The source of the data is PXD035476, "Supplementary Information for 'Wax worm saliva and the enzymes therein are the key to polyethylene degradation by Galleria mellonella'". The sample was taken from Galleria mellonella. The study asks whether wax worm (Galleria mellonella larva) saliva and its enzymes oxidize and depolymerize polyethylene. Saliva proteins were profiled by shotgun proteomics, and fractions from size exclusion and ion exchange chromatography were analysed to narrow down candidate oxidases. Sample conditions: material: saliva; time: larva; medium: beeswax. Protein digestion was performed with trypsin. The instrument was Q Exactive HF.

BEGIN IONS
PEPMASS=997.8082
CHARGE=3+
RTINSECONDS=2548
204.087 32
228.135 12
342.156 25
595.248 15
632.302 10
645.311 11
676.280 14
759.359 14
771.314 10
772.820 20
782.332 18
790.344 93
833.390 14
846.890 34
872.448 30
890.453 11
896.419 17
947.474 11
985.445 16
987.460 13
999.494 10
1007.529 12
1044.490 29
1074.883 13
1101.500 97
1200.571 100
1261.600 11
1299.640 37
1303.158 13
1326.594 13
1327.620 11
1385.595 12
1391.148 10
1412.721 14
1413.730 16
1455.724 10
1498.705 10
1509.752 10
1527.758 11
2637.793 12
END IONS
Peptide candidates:
1) GHFENGETIHNDLDIVVGGDLNNNQNR [confident]
Theoretical neutral mass: 2990.3867 Da | Error: +5.4 ppm | Bonds covered: 14 of 26 | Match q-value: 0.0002 | Order not fixed by the main ion series: G1-F3, E4-E7, T8-I9, H10-D12, N23-R27
Matched peaks: internal LN at 228.135; b3 at 342.156; y5 at 645.311; b12^2 at 676.280; y6 at 759.359; b7 at 771.314; b14^2 at 790.344; b15^2 at 846.890; y7 at 872.448; b16^2 at 896.419; b9 at 985.445; y8 at 987.460; y9 at 1044.490; y10 at 1101.500; y11 at 1200.571; y12 at 1299.640; y13 at 1412.721; y13+i at 1413.730; y14-H2O at 1509.752; y14 at 1527.758